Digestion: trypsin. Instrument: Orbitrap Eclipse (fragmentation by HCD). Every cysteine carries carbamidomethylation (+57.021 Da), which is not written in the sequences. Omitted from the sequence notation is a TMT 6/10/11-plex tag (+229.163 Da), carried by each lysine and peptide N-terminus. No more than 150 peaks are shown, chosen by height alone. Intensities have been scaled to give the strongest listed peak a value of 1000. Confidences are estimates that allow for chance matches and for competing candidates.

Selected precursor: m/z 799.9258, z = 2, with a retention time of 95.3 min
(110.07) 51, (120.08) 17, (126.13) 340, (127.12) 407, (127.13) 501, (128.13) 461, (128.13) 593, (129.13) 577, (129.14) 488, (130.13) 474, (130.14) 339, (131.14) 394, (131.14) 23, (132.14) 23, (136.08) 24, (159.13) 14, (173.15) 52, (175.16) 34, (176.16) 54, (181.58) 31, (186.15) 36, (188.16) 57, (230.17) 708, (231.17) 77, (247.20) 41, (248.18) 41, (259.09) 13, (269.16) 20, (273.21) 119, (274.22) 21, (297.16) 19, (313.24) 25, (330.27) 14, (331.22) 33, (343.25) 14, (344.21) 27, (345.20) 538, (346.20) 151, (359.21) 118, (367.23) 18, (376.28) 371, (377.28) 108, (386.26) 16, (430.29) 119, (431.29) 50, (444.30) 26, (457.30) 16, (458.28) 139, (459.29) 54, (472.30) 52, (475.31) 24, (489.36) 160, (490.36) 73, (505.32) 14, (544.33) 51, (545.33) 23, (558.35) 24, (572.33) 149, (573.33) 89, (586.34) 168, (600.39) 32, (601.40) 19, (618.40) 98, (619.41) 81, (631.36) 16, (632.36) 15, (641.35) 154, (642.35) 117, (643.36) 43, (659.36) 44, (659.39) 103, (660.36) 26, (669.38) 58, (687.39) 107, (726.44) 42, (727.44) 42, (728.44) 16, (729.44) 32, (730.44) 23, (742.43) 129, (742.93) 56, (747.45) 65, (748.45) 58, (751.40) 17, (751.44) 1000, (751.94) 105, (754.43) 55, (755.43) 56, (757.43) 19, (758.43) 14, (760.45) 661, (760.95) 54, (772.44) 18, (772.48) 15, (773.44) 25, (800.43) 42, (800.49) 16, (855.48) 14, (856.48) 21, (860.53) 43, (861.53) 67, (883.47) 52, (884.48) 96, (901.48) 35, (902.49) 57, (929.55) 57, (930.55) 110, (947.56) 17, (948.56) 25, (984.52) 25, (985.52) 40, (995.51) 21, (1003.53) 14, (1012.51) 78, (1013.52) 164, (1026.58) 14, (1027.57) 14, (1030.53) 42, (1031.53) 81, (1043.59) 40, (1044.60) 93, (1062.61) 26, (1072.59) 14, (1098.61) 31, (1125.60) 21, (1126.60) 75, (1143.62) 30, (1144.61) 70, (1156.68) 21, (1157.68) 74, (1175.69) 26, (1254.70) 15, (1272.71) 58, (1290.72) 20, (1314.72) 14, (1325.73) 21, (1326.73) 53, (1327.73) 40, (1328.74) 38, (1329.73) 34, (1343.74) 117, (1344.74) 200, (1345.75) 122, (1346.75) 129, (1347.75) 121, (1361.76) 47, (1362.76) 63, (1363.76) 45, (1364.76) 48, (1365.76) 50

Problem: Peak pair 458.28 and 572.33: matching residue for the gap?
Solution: For a gap of 114.05, the match is asparagine (N), with residue mass 114.04.

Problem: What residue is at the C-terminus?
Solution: Residue: lysine (K).

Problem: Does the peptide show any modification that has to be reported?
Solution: Yes, list phosphorylation on S4.

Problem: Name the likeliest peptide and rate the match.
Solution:
1. DINS[Phospho]LEEIK (0.99)

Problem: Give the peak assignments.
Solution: 376.28: y1, 489.36: y2, 618.40: y3, 747.45: y4, 860.53: y5, 345.20: b1, 458.28: b2, 572.33: b3, 600.39: y3-H2O, 729.44: y4-H2O, 929.55: y6-H3PO4, 1043.59: y7-H3PO4, 1156.68: y8-H3PO4, 641.35: b4-H3PO4, 754.43: b5-H3PO4, 883.47: b6-H3PO4, 1012.51: b7-H3PO4, 1125.60: b8-H3PO4, 430.29: a2, 544.33: a3, 230.17: whole tag, 126.13: reporter, 127.12: reporter, 127.13: reporter, 128.13: reporter, 128.13: reporter, 129.13: reporter, 129.14: reporter, 130.13: reporter, 130.14: reporter, 131.14: reporter, 131.14: reporter, 132.14: reporter+i, 231.17: whole tag+i, 346.20: b1+i, 377.28: y1+i, 431.29: a2+i, 459.29: b2+i, 490.36: y2+i, 545.33: a3+i, 573.33: b3+i, 601.40: y3-H2O+i, 619.41: y3+i, 642.35: b4-H3PO4+i, 730.44: y4-H2O+i, 748.45: y4+i